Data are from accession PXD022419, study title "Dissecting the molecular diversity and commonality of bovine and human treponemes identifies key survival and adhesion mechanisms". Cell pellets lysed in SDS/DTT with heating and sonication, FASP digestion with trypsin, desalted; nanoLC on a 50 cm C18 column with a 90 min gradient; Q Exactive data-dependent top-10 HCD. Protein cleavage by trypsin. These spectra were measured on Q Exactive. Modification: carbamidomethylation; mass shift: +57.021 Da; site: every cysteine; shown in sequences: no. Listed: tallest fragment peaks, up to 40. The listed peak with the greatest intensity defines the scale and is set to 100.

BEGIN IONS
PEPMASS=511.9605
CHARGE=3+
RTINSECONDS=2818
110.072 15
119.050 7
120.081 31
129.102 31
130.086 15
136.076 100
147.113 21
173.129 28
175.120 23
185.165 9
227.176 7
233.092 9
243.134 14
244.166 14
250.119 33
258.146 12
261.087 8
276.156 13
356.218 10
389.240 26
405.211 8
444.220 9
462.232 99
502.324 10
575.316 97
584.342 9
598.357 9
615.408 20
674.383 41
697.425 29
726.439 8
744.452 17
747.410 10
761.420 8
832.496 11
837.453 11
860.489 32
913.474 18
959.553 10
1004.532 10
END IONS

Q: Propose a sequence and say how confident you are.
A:
* VKELGGLYVIGTER: confident, 99%

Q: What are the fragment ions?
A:
  175.12 y1
  405.21 y3
  462.23 y4
  575.32 y5
  674.38 y6
  837.45 y7
  584.34 b6
  697.43 b7
  860.49 b8
  959.55 b9
  444.22 y4-H2O
  832.50 a8
  243.13 internal EL
  258.15 internal KE
  136.08 Y immonium
Likely co-fragmented peptide: NYELILEK, 2+, precursor 511.28. Ions: y1 147.11, y2 276.16, y3 389.24, y4 502.32, y5 615.41, y6 744.45